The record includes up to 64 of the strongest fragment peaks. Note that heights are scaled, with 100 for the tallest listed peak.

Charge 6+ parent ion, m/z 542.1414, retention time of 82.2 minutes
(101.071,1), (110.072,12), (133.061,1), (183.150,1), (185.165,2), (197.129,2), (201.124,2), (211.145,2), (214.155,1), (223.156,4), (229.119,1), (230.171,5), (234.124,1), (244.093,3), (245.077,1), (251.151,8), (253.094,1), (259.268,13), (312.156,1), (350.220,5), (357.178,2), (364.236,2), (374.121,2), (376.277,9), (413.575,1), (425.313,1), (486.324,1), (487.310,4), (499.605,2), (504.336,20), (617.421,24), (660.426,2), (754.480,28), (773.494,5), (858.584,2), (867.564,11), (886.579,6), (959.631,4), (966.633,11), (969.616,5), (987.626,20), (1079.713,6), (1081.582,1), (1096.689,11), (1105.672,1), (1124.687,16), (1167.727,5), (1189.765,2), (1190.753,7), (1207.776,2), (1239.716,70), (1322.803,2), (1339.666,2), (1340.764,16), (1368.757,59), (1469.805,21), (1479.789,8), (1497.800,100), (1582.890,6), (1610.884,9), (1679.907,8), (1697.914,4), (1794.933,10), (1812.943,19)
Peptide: [TMT6plex]-K[TMT6plex]GELTHDEEISDLDQIVLHLQK[TMT6plex]
Probability: 99%
Formula: C135[13C]12H242N33[15N]3O45; Calculated mass: 3246.8068 Da; Precursor mass error: -0.6 ppm; Bond coverage: 19 of 21; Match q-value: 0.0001; Taxon: Bacillus subtilis; Neutral mass: 3246.805 Da; Residues whose order the peaks leave open: K1-E3
Fragment annotation: immonium Q 101.07 | immonium H 110.07 | internal IS 201.12 | internal LH-CO 223.16 | internal DL 229.12 | cleaved tag 230.17 | internal DQ 244.09 | internal DE 245.08 | internal LH 251.15 | internal HD 253.09 | internal VLH 350.22 | internal LDQ 357.18 | internal LHL 364.24 | internal DEE 374.12 | y1 376.28 | y2-H2O 486.32 | y2-NH3 487.31 | y2 504.34 | y3 617.42 | y4 754.48 | b3 773.49 | a4 858.58 | y5 867.56 | b4 886.58 | a5 959.63 | y6 966.63 | b5-H2O 969.62 | b5 987.63 | y7 1079.71 | a6 1096.69 | b6 1124.69 | y8-NH3 1190.75 | y8 1207.78 | b7 1239.72 | y9 1322.80 | a8 1340.76 | b8 1368.76 | a9 1469.81 | b9-H2O 1479.79 | b9 1497.80 | a10 1582.89 | b10 1610.88 | b11-H2O 1679.91 | b11 1697.91 | b12-H2O 1794.93 | b12 1812.94

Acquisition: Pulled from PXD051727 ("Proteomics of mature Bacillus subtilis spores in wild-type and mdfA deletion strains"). The specimen is from Bacillus subtilis PY79. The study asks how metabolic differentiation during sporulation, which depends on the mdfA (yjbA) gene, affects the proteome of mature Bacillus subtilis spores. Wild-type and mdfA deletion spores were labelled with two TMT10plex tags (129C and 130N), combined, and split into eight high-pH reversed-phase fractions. The sample: strain: PY79; material: mature spores; extract: high pH reversed-phase peptide fraction; fraction: 4. Protease used: trypsin. Instrument | Orbitrap Fusion.